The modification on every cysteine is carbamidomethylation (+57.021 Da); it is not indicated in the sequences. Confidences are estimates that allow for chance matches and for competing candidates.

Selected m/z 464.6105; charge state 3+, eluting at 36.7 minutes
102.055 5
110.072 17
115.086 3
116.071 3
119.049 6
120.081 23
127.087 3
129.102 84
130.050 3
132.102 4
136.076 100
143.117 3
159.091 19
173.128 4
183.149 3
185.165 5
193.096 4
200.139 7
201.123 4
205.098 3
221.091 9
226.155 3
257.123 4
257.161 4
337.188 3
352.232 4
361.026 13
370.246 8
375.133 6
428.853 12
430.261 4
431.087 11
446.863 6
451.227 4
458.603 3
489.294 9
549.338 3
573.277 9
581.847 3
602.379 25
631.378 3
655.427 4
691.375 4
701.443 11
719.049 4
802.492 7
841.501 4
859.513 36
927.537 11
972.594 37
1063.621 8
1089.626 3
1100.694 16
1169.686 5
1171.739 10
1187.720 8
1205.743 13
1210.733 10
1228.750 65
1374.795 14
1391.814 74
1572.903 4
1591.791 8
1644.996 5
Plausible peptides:
#1 YGAKLGTVIRKW (very strong)
Precursor neutral mass: 1390.810 Da | Residues whose order the peaks leave open: R10-K11
Peak assignments: 136.076 is immonium Y, 159.091 is immonium W, 173.128 is TV-CO internal, 193.096 is a2, 200.139 is AK internal, 201.123 is TV internal, 205.098 is y1, 221.091 is b2, 257.161 is GAK internal, 337.188 is b7-H2O 2+, 370.246 is GAKL internal, 430.261 is y7 2+, 458.603 is p-H2O 3+, 489.294 is y3, 602.379 is y4, 691.375 is b7, 701.443 is y5, 802.492 is y6, 841.501 is y7-H2O, 859.513 is y7, 972.594 is y8, 1100.694 is y9, 1171.739 is y10, 1187.720 is b11, 1210.733 is y11-H2O, 1228.750 is y11, 1391.814 is p

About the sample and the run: The biological material was derived from Mus musculus. A protease was not used on the sample before the peptides were measured. Measurements were performed with Q Exactive as the instrument.